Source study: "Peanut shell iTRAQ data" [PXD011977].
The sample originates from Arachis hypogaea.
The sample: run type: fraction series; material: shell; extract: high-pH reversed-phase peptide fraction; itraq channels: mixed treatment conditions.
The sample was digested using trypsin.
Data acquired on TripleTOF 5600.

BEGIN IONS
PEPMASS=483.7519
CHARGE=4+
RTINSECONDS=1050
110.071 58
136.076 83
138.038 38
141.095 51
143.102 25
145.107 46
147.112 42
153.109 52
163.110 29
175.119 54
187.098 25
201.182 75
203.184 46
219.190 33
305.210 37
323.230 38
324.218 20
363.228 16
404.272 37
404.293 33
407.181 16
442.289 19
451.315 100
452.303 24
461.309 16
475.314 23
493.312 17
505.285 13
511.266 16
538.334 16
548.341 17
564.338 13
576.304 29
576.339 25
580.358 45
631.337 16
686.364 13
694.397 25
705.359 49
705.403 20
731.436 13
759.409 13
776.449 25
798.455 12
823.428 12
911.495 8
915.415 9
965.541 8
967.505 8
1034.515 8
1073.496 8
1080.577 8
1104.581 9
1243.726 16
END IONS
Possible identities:
#1 [+304.2054]-VGDEVYGDVNEK[+304.2054] | high
Modified residues: an iTRAQ 8-plex tag on the N-terminus and an iTRAQ 8-plex tag on K12; Error: -16.2 ppm; Explained intensity: 31%; Bond coverage: 8 of 11; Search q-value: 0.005
Assigned peaks: y1 = 451.315, Imm-Y = 136.076, b4 = 705.359, y2 = 580.358, cleaved tag = 305.210, b1 = 404.272, b3 = 576.339, y3 = 694.397, y4-NH3 = 776.449, a3 = 548.341, b2 = 461.309, b6 = 967.505